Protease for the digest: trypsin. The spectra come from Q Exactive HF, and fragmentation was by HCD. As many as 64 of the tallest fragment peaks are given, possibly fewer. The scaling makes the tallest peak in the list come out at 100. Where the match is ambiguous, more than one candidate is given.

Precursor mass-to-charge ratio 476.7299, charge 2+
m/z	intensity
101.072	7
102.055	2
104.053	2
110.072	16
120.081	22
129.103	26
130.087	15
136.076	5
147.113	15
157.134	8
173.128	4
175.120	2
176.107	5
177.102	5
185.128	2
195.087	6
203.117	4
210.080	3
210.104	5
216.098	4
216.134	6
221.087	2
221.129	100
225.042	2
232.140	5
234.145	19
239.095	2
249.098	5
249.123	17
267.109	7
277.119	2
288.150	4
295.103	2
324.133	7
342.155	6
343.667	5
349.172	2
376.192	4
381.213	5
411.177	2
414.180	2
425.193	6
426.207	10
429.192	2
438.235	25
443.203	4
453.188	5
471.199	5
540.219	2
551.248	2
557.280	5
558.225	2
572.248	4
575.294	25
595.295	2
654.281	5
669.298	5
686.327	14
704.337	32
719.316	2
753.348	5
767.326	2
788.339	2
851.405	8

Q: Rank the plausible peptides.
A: TFEHGFSK
Confidence: 99%

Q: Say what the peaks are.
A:
mz,ion
221.129,a2
704.337,y6
129.103,y1-18
575.294,y5
438.235,y4
120.081,imm. F
234.145,y2
249.123,b2
110.072,imm. H
147.113,y1
130.087,y1-17
686.327,y6-18
426.207,y7^2+
851.405,y7
324.133,int(EHG)
267.109,int(EH)
195.087,int(HG)
342.155,int(HGF)
216.134,y2-18
343.667,y6-18^2+
381.213,y3
557.280,y5-18
471.199,int(FEHG)
249.098,int(EH-18)
572.248,b5
288.150,y5^2+
719.316,b6
102.055,imm. E
788.339,b7-18
277.119,int(FE)
429.192,int(HGFS)
414.180,int(FEH)

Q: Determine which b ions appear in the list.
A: b2, b5 and b6.

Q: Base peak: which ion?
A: m/z 221.129 is identified as a2, representing the first 2 residues (TF), charge 1+, minus CO.

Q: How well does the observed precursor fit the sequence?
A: The computed m/z is 476.7298; the error is therefore +0.2 ppm.